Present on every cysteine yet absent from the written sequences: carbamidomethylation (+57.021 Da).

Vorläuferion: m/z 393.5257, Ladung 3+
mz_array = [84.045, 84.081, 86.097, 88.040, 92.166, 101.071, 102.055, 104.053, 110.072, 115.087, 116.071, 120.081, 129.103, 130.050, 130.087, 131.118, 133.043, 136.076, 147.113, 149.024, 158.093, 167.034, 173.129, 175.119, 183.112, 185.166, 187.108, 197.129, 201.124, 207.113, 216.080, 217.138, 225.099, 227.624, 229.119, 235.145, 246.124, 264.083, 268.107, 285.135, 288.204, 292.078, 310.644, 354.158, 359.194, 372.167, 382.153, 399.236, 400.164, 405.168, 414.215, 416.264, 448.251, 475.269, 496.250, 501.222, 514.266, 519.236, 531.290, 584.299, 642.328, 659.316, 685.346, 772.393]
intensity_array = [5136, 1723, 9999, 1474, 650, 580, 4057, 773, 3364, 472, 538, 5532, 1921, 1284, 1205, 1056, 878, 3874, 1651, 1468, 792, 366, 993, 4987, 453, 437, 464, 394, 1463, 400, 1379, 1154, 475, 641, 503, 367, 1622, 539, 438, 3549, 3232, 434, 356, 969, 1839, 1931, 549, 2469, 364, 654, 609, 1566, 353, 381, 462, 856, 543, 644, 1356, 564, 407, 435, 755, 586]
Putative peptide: FHSFEDQLR
Assignment confidence: near certain, 99%
Other candidates: nothing close
Formula: C53H75N15O16
Monoisotopic mass: 1177.5516 Da
Precursor mass error: +3.1 ppm
Protein match: OCIA domain-containing protein 2 (Ociad2, Q9D8W7)
Neutral mass: 1177.555 Da
What each peak is: y1 at 175.119, y2 at 288.204, y3 at 416.264, y4 at 531.290, b2 at 285.135, b3 at 372.167, b4 at 519.236, b6^2 at 382.153, y1-17 at 158.093, y3-17 at 399.236, y4-17 at 514.266, y5-18 at 642.328, b3-18 at 354.158, b4-18 at 501.222, int HS at 225.099, imm(E-18) at 84.045, imm(L/I) at 86.097, imm(D) at 88.040, imm(Q) at 101.071, imm(E) at 102.055, imm(H) at 110.072, imm(F) at 120.081

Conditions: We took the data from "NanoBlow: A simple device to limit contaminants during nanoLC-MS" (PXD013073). Sample from Mus musculus. Sample conditions: material: brain tryptic digest; dose: 100 ng peptide injected. Proteolysis: trypsin. Precursors were fragmented using HCD; instrument: Q Exactive.